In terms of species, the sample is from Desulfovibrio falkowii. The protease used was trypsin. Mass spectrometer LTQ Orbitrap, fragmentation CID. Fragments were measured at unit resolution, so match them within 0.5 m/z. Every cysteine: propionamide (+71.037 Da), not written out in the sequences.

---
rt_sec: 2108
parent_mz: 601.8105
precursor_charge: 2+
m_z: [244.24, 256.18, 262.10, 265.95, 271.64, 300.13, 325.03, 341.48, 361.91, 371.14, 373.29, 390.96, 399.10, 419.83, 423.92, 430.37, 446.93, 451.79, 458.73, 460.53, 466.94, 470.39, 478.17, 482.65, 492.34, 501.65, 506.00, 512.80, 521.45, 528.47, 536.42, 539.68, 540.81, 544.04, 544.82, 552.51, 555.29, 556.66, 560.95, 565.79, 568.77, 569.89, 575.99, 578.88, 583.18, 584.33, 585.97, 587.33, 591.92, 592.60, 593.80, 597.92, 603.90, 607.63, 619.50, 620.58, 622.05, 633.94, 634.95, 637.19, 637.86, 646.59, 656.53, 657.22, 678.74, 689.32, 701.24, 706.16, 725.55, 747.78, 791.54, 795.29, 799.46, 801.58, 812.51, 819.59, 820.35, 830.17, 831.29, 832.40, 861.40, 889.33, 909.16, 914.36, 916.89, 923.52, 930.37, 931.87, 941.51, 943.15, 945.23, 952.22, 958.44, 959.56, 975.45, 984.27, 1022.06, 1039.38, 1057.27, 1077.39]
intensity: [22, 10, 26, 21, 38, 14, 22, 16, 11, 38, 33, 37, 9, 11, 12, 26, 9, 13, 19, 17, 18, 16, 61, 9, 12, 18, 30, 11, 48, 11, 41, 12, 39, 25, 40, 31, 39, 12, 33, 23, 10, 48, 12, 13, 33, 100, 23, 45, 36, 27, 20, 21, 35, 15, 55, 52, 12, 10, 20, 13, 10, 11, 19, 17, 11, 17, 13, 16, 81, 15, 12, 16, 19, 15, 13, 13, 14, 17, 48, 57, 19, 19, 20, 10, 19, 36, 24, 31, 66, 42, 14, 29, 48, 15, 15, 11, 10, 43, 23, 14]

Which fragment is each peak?
373.29: y3
470.39: y4
725.55: y7
812.51: y8
941.51: y9
544.82: y10^2
262.10: b2
390.96: b3
478.17: b4

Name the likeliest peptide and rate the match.
1) NM[Oxidation]ESPTGPLIK	very high

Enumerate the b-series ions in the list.
b2, b3 and b4.

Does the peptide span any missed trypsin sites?
None present.

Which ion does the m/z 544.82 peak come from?
At m/z 544.82 the ion is y10^2, which denotes the last 10 residues (MESPTGPLIK), charge 2+.

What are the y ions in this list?
y3, y4, y7, y8, y9 and y10.